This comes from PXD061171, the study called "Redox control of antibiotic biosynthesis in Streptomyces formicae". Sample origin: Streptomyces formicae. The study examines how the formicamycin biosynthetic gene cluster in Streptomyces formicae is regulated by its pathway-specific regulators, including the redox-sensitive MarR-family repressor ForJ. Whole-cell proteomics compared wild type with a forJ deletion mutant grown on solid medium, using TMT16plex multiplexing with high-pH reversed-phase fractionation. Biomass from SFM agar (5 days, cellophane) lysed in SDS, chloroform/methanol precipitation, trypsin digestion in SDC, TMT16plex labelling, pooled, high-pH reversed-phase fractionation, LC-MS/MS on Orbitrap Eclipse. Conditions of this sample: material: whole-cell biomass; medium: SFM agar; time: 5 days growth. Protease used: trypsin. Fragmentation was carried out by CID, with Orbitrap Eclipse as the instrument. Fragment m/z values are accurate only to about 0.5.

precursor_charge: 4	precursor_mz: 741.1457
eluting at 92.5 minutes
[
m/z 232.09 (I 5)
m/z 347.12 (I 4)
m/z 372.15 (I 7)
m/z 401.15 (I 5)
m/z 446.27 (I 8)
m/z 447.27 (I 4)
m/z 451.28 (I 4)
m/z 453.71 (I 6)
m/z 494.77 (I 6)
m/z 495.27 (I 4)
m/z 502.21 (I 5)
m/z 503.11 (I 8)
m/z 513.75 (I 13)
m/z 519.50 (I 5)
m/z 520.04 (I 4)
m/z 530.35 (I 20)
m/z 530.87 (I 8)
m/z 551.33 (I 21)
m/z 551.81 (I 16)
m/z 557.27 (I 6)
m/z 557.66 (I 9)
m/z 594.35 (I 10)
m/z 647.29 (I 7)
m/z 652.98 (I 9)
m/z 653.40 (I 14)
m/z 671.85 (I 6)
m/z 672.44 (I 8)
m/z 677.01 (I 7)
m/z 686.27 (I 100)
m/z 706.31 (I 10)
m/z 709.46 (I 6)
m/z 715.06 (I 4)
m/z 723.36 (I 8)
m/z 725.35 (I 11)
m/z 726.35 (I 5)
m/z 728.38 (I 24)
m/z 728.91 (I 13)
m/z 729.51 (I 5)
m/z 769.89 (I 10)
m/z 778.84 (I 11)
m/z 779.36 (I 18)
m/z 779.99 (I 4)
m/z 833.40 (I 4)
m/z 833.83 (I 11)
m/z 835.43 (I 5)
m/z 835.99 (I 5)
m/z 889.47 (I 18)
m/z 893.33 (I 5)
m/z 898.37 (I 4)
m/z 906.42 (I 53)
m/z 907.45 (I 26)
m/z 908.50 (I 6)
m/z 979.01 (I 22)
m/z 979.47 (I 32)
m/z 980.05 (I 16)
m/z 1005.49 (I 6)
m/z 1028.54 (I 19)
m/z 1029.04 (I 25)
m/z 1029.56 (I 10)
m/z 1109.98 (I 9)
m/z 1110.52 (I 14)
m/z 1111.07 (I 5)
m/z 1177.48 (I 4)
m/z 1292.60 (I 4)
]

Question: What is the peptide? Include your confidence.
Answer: (tmtpro)-ERVEAVAPWLTIDGDVYPTVVDGR
How sure: confident, 99%

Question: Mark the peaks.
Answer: 232.09 = y2, 347.12 = y3, 446.27 = y4, 453.71 = y8²⁺, 530.35 = b7²⁺, 671.85 = b9²⁺, 725.35 = y7-H2O, 728.38 = b10²⁺, 779.36 = b11²⁺, 835.43 = b12²⁺, 889.47 = b5, 893.33 = b13²⁺, 906.42 = y8, 907.45 = y8 M+1, 979.47 = b15²⁺, 1005.49 = y9, 1029.04 = b16²⁺, 1110.52 = b17²⁺, 1177.48 = y11, 1292.60 = y12

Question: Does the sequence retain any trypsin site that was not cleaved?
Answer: Missed after R2; count 1.